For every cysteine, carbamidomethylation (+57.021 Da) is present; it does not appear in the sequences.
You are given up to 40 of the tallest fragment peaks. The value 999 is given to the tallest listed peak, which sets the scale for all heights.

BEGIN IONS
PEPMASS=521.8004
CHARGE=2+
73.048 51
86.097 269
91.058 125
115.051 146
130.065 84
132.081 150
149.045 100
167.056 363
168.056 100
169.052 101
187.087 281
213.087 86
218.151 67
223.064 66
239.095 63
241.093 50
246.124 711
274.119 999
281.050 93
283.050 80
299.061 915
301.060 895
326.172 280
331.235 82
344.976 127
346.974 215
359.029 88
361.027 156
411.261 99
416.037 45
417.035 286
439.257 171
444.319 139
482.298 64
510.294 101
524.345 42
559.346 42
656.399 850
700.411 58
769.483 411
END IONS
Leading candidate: SWLPDLLAK (confidence 0.99)
Modified residues: none
Theoretical neutral mass: 1041.5859 Da
Intensity explained: 46%
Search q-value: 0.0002
Protein: Metal-dependent carboxypeptidase (HWQ14_17425, A0A7H8UHX9)
Precursor neutral mass: 1041.586 Da
Annotated peaks:
86.097,imm L/I
218.151,y2
246.124,a2
274.119,b2
326.172,LPD internal
331.235,y3
439.257,LPDL internal
444.319,y4
510.294,PDLLA internal
559.346,y5
656.399,y6
769.483,y7

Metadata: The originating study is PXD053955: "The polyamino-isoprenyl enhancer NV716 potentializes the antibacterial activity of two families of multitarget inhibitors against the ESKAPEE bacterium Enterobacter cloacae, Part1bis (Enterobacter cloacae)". The sample was sourced from Enterobacter cloacae. Recorded for this sample: strain: ATCC 23355; material: cell lysate; extract: streptavidin enrichment of click-labelled proteins. Cleavage enzyme: trypsin. Instrument used: Q Exactive Plus. Where isotope peaks gave a fragment's charge, it was converted to its singly charged m/z.